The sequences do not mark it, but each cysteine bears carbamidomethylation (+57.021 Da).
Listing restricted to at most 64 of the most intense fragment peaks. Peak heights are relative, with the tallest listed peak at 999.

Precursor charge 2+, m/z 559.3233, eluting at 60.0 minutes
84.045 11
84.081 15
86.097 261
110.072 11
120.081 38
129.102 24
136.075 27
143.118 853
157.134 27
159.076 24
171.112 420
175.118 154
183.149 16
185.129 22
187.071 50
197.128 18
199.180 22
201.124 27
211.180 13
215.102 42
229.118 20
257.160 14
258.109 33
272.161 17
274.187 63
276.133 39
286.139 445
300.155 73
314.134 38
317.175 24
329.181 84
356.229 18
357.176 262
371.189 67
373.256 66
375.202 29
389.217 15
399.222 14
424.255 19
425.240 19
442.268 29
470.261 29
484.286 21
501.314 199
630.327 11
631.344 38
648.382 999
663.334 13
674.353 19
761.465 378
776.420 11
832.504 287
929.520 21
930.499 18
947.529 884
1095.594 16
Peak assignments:
* 175.118 = y1 +R
* 274.187 = y2 +V
* 373.256 = y3 +V
* 501.314 = y4 +Q
* 648.382 = y5 +F
* 761.465 = y6 +I
* 832.504 = y7 +A
* 947.529 = y8 +D
* 171.112 = b2 +AV
* 286.139 = b3 +D
* 357.176 = b4 +A
* 470.261 = b5 +I
* 257.160 = y2-NH3
* 356.229 = y3-NH3
* 484.286 = y4-NH3
* 929.520 = y8-H2O
* 930.499 = y8-NH3
* 143.118 = a2
* 329.181 = a4
* 442.268 = a5
* 157.134 = int(AI-CO)
* 159.076 = int(DA-CO)
* 185.129 = int(AI)
* 187.071 = int(DA)
* 215.102 = int(VD)
* 276.133 = int(FQ)
* 300.155 = int(DAI)
* 375.202 = int(FQV)
* 389.217 = int(IFQ)
* 399.222 = int(VDAI)
* 84.045 = immonium Q-NH3
* 86.097 = immonium L/I
* 120.081 = immonium F
Rank 1: AVDAIFQVVR
ID confidence: secure, 99%
Close rivals: nothing close
Mods: none
Molecular formula: C51H84N14O14
Explained intensity: 92%
Bonds covered: 8 of 9
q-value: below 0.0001
Stretches of unproven order: A1-V2

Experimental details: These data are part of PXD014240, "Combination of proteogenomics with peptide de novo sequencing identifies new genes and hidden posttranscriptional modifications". Taxonomy: Sordaria macrospora. Recorded for this sample: strain: R19027 (wild type); genotype: wild type; genome: PRJNA391581; material: mycelium; time: 7 days; medium: BMM liquid medium; method: trypsin digestion, pH 8. Digested with trypsin.